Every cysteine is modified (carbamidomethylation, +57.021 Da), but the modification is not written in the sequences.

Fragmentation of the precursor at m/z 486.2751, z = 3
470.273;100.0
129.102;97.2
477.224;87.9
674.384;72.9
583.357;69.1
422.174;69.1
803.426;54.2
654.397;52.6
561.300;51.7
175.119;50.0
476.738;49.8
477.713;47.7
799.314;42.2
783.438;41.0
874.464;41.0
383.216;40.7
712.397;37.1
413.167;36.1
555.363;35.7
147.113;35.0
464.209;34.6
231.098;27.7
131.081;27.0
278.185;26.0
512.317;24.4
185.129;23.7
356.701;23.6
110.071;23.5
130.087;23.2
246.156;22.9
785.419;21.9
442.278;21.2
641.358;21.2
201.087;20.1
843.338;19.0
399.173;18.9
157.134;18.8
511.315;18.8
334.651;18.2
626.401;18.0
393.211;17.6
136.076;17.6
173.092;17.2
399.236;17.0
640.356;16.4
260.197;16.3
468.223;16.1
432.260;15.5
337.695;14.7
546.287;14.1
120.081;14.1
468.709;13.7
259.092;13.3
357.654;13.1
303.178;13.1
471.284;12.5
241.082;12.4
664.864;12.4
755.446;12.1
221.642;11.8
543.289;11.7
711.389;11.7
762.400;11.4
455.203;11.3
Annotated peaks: [(147.11, "y1"), (432.26, "y3"), (561.30, "y4"), (674.38, "y5"), (337.70, "y5(2+)"), (803.43, "y6"), (874.46, "y7"), (399.24, "b3"), (470.27, "b4"), (583.36, "b5"), (654.40, "b6"), (783.44, "b7"), (129.10, "y1-H2O"), (130.09, "y1-NH3"), (543.29, "y4-H2O"), (785.42, "y6-H2O"), (393.21, "y6-H2O(2+)"), (383.22, "b7-H2O(2+)"), (442.28, "a4"), (555.36, "a5"), (626.40, "a6"), (755.45, "a7")]
Proposed sequence: LREAIAELEREK
Assignment confidence: 0.99
Monoisotopic mass: 1455.8045 Da; Precursor error: -0.7 ppm; Intensity explained: 45%; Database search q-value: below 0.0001; Species: Homo sapiens; Stretches of unproven order: L1-E3, R10-E11

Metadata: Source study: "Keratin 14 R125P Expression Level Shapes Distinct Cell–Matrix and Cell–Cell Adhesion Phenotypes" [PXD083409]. Derived from Homo sapiens. Recorded for this sample: material: integrin adhesion complexes from keratinocytes; time: 72 h culture; extract: DTBP-crosslinked integrin adhesion complex isolation, in-gel trypsin digestion. Proteins were digested with trypsin. The mass spectrometer used for acquisition was Q Exactive HF.